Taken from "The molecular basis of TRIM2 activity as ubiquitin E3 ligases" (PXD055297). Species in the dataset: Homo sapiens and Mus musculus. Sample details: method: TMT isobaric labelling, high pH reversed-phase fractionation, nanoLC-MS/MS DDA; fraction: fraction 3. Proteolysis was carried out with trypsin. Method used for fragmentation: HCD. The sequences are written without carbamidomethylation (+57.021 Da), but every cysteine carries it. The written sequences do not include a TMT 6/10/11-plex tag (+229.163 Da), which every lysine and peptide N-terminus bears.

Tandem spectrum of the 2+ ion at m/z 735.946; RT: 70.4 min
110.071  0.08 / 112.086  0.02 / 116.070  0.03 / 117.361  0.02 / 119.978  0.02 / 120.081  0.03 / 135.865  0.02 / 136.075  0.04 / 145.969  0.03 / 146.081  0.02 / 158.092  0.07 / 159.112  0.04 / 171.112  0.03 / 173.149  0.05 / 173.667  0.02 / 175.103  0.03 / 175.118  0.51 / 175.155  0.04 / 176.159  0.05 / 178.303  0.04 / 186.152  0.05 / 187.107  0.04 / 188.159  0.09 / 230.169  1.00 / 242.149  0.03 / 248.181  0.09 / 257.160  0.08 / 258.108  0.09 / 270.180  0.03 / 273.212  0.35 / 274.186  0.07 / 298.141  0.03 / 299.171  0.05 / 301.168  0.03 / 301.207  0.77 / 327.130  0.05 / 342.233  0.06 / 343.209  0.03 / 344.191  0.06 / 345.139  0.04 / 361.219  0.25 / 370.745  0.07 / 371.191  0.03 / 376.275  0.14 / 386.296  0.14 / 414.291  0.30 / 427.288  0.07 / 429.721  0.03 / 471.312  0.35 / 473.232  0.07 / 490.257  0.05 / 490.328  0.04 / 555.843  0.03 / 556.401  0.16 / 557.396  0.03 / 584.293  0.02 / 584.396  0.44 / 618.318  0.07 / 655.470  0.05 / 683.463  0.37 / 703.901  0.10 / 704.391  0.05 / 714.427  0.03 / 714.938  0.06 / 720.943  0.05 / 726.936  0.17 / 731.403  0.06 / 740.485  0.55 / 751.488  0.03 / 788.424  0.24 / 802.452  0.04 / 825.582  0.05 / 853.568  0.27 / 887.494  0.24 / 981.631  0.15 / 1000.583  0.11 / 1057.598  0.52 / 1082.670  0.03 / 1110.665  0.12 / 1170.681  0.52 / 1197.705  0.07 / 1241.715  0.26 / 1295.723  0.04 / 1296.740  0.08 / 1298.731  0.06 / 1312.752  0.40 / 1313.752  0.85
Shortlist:
1. ALGLVGLQESVR (confidence 99%)
Mods: only the fixed ones
Formula: C62[13C]4H116N17[15N]O19
Theoretical neutral mass: 1469.8769 Da
Share of listed intensity explained: 72%
Bond coverage: 11 of 11
Measured neutral mass: 1469.877 Da
Termini: one end was not made by the enzyme
Order taken from the database: none
Peak identities: {"112.086": "imm. R-NH3", "158.092": "y1-NH3", "159.112": "internal-SV-CO", "171.112": "internal-LG", "175.118": "y1", "187.107": "internal-SV", "230.169": "tag ion", "242.149": "internal-LQ", "257.160": "y2-NH3", "258.108": "internal-QE", "270.180": "internal-GLV", "273.212": "a1", "274.186": "y2", "299.171": "internal-GLQ", "301.207": "b1", "327.130": "internal-QES-H2O", "343.209": "y3-H2O", "344.191": "y3-NH3", "345.139": "internal-QES", "361.219": "y3", "371.191": "internal-LQE", "386.296": "a2", "414.291": "b2", "471.312": "b3", "473.232": "y4-NH3", "490.257": "y4", "556.401": "a4", "584.396": "b4", "618.318": "y5", "655.470": "a5", "683.463": "b5", "726.936": "parent-H2O²⁺", "731.403": "y6", "740.485": "b6", "788.424": "y7", "853.568": "b7", "887.494": "y8", "981.631": "b8", "1000.583": "y9", "1057.598": "y10", "1082.670": "a9", "1110.665": "b9", "1170.681": "y11", "1197.705": "b10"}